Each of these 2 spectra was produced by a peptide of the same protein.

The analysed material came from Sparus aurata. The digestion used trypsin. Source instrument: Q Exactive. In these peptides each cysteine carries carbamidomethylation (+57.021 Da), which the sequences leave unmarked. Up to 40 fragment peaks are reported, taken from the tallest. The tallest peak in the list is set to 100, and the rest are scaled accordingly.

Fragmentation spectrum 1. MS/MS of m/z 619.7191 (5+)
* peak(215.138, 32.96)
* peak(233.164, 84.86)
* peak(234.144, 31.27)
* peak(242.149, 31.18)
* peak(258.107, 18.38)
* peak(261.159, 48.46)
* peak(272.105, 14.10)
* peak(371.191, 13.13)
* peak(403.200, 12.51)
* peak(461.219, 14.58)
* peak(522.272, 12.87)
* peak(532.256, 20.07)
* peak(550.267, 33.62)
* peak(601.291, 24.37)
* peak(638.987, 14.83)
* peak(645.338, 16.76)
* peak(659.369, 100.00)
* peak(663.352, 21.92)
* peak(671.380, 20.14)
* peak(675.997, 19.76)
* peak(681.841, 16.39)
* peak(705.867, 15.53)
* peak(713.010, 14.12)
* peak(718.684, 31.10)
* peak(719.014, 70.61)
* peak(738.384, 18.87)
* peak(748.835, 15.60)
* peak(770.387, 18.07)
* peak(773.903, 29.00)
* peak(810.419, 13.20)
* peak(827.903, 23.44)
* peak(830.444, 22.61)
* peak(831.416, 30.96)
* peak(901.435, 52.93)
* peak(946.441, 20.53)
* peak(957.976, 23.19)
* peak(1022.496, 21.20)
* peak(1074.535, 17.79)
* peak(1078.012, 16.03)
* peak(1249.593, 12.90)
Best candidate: LFASMIFLQEIFDEHAKKDGDPNTLSK (confidence 99%)
Annotated peaks:
- TL internal, 215.14
- a_2, 233.16
- y_2, 234.14
- LQ internal, 242.15
- QE internal, 258.11
- b_2, 261.16
- LQE internal, 371.19
- ASMI internal, 403.20
- a_5, 522.27
- b_5-H2O, 532.26
- b_5, 550.27
- y_16^3, 601.29
- y_17^3, 638.99
- b_6-H2O, 645.34
- y_6, 659.37
- b_6, 663.35
- y_13^2, 705.87
- y_14^2, 770.39
- b_7, 810.42
- y_15^2, 827.90
- y_8, 831.42
- y_16^2, 901.44
- y_9, 946.44
- y_17^2, 957.98
- y_18^2, 1022.50
- y_10, 1074.54
- y_19-NH3^2, 1078.01

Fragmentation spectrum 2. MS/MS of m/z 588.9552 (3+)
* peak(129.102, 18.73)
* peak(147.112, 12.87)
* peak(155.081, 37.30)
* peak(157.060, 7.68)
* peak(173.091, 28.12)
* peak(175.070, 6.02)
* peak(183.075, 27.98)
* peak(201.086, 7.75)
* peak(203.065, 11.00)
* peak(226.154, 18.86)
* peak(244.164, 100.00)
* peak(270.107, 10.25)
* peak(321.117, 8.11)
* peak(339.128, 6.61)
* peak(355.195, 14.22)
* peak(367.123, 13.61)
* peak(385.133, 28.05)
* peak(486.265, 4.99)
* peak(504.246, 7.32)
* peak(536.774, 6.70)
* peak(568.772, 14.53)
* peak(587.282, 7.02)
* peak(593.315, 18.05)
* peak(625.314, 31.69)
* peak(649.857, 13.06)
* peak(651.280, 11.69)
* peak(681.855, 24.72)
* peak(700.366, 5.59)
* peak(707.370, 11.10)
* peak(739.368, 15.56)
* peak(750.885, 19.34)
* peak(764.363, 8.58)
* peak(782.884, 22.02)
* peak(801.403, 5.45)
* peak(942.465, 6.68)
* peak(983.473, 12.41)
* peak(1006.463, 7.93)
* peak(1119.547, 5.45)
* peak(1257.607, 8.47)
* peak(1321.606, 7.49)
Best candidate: EASDLLRSELM(+15.99)MEPK (confidence 95%)
Annotated peaks:
- y_1-H2O, 129.10
- y_1, 147.11
- a_2, 173.09
- SD-CO internal, 175.07
- b_2-H2O, 183.08
- b_2, 201.09
- SD internal, 203.07
- y_2-H2O, 226.15
- y_2, 244.16
- b_3-H2O, 270.11
- y_3-H2O, 355.20
- b_4-H2O, 385.13
- LRSE internal, 486.27
- y_4, 504.25
- y_9-CH4SO^2, 536.77
- y_9^2, 568.77
- y_5-CH4SO, 587.28
- y_10-CH4SO^2, 593.32
- y_10^2, 625.31
- y_11-CH4SO^2, 649.86
- y_5, 651.28
- y_11^2, 681.86
- y_6-CH4SO, 700.37
- y_12-CH4SO^2, 707.37
- y_12^2, 739.37
- y_13-CH4SO^2, 750.89
- y_6, 764.36
- y_13^2, 782.88
- b_9-H2O, 983.47

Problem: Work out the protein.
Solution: EF-hand domain-containing protein (A0A671W847).

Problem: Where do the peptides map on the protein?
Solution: LFASMIFLQEIFDEHAKKDGDPNTLSK (4-30), EASDLLRSELMMEPK (32-46).

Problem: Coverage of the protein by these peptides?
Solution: They account for 42 of the protein's 88 residues (48%).